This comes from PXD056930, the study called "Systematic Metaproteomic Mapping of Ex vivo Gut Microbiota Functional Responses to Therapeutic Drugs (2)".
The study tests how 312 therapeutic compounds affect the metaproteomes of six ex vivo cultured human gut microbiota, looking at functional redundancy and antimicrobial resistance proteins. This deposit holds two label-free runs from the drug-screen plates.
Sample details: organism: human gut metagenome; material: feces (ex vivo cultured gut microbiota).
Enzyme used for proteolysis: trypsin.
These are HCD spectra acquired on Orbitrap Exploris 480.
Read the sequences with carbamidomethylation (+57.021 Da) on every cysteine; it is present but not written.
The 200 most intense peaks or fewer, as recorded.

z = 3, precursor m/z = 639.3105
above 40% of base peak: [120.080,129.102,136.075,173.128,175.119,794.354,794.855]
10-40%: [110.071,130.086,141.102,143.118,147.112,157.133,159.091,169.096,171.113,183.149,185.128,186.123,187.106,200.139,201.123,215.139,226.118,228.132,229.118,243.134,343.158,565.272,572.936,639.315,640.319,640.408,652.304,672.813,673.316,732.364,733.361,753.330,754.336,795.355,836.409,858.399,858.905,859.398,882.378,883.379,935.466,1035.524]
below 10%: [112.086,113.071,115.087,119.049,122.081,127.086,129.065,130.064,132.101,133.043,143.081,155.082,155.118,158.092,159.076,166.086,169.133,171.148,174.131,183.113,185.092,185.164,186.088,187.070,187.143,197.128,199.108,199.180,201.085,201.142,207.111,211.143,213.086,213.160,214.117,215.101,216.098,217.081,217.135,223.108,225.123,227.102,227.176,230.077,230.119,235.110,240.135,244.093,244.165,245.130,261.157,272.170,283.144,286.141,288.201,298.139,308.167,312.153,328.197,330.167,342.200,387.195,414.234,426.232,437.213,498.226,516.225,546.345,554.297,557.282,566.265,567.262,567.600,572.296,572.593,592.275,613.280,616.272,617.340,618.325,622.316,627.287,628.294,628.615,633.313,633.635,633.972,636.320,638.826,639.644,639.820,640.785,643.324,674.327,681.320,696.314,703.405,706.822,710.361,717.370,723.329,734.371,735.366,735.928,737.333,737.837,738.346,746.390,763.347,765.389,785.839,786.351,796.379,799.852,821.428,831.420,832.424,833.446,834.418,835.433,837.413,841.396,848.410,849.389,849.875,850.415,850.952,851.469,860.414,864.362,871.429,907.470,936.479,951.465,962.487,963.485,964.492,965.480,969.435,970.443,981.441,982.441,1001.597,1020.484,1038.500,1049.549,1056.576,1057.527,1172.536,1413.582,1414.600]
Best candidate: SLKNELEVVEGMQFDR, carrying a sodium ion in place of a proton (+21.982 Da) at an undetermined site
Est. probability: 0.90
Observed mass: 1914.910 Da
Annotated peaks:
112.086	R-NH3 immonium
120.080	F immonium
158.092	y1-NH3
173.128	a2
174.131	a2 isotope
175.119	y1
183.113	b2-H2O
201.123	b2
286.141	int(VEG)
426.232	b4-NH3
437.213	y3
554.297	b5-H2O
565.272	y4
572.296	b5
616.272	y10 2+
633.635	precursor-NH3 3+
633.972	precursor-NH3 3+ isotope
672.813	y11 2+
673.316	y11 2+ isotope
696.314	y5
737.333	y12 2+
737.837	y12 2+ isotope
753.330	y6
754.336	y6 isotope
785.839	y13-NH3 2+
794.354	y13 2+
794.855	y13 2+ isotope
795.355	y13 2+ 2nd isotope
836.409	b7
837.413	b7 isotope
849.389	y14-H2O 2+
858.399	y14 2+
858.905	y14 2+ isotope
864.362	y7-H2O
882.378	y7
883.379	y7 isotope
981.441	y8
982.441	y8 isotope